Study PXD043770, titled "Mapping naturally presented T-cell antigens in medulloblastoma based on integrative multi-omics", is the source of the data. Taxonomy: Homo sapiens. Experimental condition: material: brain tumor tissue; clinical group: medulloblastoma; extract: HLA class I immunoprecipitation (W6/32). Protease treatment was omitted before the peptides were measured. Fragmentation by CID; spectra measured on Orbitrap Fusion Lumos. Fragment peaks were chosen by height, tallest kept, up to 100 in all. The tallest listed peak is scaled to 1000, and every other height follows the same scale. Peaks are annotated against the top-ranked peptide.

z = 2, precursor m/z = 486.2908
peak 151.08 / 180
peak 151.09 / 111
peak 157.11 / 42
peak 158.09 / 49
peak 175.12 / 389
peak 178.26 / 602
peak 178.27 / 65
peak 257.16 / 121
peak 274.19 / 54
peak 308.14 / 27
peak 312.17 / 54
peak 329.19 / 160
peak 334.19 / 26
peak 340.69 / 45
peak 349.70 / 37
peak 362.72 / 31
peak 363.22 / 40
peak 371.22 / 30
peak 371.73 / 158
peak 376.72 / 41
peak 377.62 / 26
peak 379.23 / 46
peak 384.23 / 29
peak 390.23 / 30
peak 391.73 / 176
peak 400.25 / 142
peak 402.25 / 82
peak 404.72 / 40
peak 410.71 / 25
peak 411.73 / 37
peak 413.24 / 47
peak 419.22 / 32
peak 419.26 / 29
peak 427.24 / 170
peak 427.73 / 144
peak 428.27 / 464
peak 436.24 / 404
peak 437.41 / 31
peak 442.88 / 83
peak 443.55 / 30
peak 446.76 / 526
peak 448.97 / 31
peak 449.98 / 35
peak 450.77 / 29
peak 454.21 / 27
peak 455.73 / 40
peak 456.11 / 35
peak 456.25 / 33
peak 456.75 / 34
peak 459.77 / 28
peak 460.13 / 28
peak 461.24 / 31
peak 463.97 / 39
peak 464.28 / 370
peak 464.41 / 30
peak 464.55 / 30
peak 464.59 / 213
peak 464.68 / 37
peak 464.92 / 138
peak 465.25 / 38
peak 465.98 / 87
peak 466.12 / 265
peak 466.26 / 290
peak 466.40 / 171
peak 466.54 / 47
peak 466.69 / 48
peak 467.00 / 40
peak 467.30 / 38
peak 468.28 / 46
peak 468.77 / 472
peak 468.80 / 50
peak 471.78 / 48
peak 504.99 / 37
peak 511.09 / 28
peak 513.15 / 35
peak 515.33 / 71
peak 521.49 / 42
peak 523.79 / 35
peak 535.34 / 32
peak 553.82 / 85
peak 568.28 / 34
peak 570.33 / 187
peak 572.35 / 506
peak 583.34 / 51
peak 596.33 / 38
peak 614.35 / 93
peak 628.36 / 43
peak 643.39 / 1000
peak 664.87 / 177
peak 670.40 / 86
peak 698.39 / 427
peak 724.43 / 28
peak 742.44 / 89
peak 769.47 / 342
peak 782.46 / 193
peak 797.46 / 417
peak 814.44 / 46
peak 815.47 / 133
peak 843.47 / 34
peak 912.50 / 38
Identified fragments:
157.11,y1-H2O+
158.09,y1-NH3+
175.12,y1+
257.16,y2-NH3+
274.19,y2+
312.17,b3-NH3+
329.19,b3+
340.69,b7-H2O++
349.70,b7++
384.23,y3-H2O+
390.23,b8-H2O++
391.73,y7-NH3++
400.25,y7++
402.25,y3+
450.77,y8++
515.33,y4+
570.33,b6+
572.35,y5+
643.39,y6+
670.40,a7+
698.39,b7+
769.47,a8+
782.46,y7-NH3+
797.46,b8+
Possible sequences: {"ATRAGLQVR": "99%"}
Mods: none
Chemical formula: C40H74N16O12
Calculated monoisotopic mass: 970.5672 Da
Error: -0.2 ppm
Explained intensity: 39%
Cleavages seen: 8 of 8
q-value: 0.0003
Protein: Rho-related GTP-binding protein RhoC (RHOC, P08134)
Organism: Homo sapiens
Precursor neutral mass: 970.567 Da